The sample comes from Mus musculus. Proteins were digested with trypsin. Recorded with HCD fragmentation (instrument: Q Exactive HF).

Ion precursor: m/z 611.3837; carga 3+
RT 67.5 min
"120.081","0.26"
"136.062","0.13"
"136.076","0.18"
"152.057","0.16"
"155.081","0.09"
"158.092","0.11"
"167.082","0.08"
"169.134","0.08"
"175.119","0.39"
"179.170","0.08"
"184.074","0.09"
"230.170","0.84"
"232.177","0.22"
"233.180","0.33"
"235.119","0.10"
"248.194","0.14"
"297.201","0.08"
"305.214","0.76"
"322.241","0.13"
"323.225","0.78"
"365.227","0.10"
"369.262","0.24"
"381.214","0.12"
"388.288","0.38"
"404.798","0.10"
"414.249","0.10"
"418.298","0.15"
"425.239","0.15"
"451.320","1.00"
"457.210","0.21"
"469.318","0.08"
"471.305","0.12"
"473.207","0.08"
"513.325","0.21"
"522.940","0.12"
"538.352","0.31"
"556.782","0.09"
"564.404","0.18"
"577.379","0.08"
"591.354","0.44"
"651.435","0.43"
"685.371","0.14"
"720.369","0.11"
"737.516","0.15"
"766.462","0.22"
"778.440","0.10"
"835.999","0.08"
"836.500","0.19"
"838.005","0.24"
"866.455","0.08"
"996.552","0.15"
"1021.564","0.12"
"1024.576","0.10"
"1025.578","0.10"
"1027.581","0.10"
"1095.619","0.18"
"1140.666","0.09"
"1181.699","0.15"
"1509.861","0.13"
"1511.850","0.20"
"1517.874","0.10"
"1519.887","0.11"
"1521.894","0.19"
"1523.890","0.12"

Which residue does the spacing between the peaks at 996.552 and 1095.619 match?
The gap is 99.067, which matches valine (V), residue mass 99.068.

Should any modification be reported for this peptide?
Yes. Modification list: a TMTpro tag on the N-terminus, a TMTpro tag on K1 and a TMTpro tag on K8.

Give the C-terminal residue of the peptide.
The residue is lysine (K).

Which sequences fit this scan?
* (+304.21)-K(+304.21)VTEDLSK(+304.21), probability 0.99

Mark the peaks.
305.214 cleaved tag; 369.262 b1^2+; 451.320 y1; 469.318 b3^2+; 538.352 y2; 591.354 b5^2+; 651.435 y3; 737.516 b1; 766.462 y4; 996.552 y6; 1095.619 y7; 1181.699 b5

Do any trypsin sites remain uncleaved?
1 in total, after K1.

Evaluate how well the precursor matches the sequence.
Calculated m/z 611.3818 implies an error of +3.1 ppm.

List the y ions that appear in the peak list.
y1, y2, y3, y4, y6 and y7.

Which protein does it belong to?
Serine/threonine-protein kinase mTOR (Mtor, Q9JLN9), residues 1868 to 1875.